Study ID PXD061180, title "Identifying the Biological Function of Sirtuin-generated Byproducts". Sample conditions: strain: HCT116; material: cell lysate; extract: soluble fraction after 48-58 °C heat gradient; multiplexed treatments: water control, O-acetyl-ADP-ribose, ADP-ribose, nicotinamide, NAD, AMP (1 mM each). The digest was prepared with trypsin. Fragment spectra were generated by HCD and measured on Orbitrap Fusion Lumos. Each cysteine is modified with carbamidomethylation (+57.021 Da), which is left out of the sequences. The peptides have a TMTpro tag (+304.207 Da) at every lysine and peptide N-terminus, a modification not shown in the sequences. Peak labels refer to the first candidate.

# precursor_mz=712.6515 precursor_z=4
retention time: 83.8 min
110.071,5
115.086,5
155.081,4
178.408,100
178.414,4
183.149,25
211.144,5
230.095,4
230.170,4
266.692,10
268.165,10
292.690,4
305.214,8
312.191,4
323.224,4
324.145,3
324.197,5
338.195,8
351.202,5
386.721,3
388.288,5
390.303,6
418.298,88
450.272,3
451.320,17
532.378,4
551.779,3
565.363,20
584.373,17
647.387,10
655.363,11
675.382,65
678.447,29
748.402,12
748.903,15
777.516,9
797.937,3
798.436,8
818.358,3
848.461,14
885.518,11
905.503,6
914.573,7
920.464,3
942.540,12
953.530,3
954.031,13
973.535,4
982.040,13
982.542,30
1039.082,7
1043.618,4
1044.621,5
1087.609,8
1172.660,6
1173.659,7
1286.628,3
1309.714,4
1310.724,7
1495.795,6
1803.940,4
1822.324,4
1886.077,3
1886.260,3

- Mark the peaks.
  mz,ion
110.071,immonium H
155.081,int. GP
183.149,int. PL-CO
211.144,int. PL
268.165,int. PLG
305.214,tag ion
312.191,int. PLT
324.145,int. WH
390.303,a1
418.298,b1
451.320,y1
565.363,y2
647.387,a3
655.363,y8^2
675.382,b3
678.447,y3
748.402,y9^2
748.903,y9^2 13C
777.516,y4
797.937,y10^2
848.461,y11^2
885.518,b5
914.573,y5
942.540,b6
953.530,y13^2
973.535,y14-NH3^2
982.040,y14^2
982.542,y14^2 13C
1043.618,y6
1044.621,y6 13C
1172.660,y7
1173.659,y7 13C
1309.714,y8
1495.795,y9

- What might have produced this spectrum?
  LPCPLGPLTVWHEEHVLNK 99%

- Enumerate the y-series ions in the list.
  y1, y2, y3, y4, y5, y6, y7, y8, y9, y10, y11, y13 and y14.

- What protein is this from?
  Disks large-associated protein 5 (DLGAP5, Q15398), residues 379 to 397.

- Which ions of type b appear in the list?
  b1, b3, b5 and b6.

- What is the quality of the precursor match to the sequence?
  Error in ppm: +0.2 (calculated m/z 712.6513).